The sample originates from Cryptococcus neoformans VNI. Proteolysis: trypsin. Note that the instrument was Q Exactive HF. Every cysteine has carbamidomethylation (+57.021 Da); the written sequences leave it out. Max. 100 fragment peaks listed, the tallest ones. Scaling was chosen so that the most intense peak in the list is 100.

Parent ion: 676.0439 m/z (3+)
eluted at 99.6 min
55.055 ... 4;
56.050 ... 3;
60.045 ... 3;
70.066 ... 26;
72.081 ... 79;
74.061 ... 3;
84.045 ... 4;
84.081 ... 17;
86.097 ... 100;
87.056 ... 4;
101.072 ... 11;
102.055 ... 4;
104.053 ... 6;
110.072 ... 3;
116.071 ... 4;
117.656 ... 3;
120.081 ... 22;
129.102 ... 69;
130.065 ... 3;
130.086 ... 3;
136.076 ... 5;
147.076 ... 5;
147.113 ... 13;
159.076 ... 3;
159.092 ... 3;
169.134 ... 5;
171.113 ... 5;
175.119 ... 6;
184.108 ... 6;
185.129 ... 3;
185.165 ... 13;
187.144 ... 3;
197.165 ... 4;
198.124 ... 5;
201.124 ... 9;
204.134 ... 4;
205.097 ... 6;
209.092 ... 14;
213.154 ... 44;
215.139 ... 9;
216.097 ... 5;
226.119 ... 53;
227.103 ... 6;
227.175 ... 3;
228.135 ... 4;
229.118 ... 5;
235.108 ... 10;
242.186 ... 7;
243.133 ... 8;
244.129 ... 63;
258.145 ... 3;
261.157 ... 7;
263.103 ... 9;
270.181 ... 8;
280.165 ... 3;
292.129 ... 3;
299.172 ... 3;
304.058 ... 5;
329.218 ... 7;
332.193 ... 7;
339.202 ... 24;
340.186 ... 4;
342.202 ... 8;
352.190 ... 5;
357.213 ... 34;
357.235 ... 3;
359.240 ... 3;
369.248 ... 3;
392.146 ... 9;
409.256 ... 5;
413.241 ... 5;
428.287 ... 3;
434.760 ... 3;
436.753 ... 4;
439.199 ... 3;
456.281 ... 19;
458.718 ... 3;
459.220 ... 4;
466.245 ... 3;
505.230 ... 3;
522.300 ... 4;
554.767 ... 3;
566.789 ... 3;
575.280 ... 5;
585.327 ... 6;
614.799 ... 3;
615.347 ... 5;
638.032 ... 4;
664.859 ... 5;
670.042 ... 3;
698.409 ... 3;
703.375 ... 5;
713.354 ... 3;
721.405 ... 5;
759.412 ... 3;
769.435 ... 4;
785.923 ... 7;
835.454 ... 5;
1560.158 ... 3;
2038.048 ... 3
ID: DKLVEIAVQVLDKNEAGGK
Confidence: secure, 99%
Modifications: none
Calculated mass: 2025.1106 Da
Error: -0.4 ppm
Intensity explained: 67%
Cleavages seen: 14 of 18
Observed mass: 2025.110 Da
Residues whose order the peaks leave open: D1-K2, Q9-V10, L11-D12, N14-E15
Fragment matches: 86.097 [L/I immonium] | 72.081 [V immonium] | 129.102 [y(1)-H2O] | 244.129 [b(2)] | 226.119 [b(2)-H2O] | 357.213 [b(3)] | 339.202 [b(3)-H2O] | 456.281 [b(4)] | 84.081 [K-NH3 immonium] | 147.113 [y(1)] | 101.072 [Q immonium] | 215.139 [EI-CO internal] | 201.124 [VE-CO internal] | 243.133 [EI internal] | 342.202 [LVE internal] | 332.193 [y(4)] | 242.186 [KL internal] | 329.218 [a(3)] | 261.157 [y(3)] | 785.923 [y(15)++] | 227.103 [b(2)-NH3] | 585.327 [b(5)] | 229.118 [VE internal] | 721.405 [y(14)++] | 703.375 [y(7)] | 835.454 [y(16)++] | 171.113 [AV internal] | 352.190 [y(7)++] | 575.280 [y(6)] | 413.241 [VEIA internal] | 664.859 [y(13)++] | 340.186 [b(3)-NH3] | 84.045 [E-H2O immonium] | 228.135 [VQ internal] | 87.056 [N immonium] | 769.435 [b(7)] | 204.134 [y(2)] | 102.055 [E immonium] | 428.287 [a(4)] | 434.760 [b(8)++] | 130.086 [y(1)-NH3] | 670.042 [p-H2O+++] | 466.245 [y(9)++] | 698.409 [b(6)] | 299.172 [AVQ internal] | 74.061 [y(1)++] | 185.129 [IA internal]